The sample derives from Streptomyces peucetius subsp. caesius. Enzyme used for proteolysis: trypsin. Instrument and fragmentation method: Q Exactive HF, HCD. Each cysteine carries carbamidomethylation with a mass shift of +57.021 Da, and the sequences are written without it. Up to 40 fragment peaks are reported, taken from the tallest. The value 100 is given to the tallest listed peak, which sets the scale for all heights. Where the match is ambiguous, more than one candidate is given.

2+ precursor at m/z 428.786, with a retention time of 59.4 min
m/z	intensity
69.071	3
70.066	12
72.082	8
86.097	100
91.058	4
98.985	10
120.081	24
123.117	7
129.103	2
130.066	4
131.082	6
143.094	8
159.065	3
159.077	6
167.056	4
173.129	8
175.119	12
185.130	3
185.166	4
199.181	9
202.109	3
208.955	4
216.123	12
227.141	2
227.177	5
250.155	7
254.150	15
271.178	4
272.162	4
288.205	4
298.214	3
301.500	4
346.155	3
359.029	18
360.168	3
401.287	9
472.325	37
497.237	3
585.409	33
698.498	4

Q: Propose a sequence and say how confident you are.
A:
* ASILALLR, probability 0.99

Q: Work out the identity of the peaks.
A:
175.119: y1
288.205: y2
401.287: y3
472.325: y4
585.409: y5
698.498: y6
159.077: b2
272.162: b3
271.178: y2-NH3
254.150: b3-H2O
131.082: a2
185.130: int LA
199.181: int IL-CO
227.177: int IL
298.214: int ILA
86.097: imm L/I

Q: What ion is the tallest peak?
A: The signal at m/z 86.097 is annotated imm L/I: the immonium ion of leucine or isoleucine.

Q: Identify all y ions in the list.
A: y1, y2, y3, y4, y5 and y6.

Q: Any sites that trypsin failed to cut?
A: No site was missed.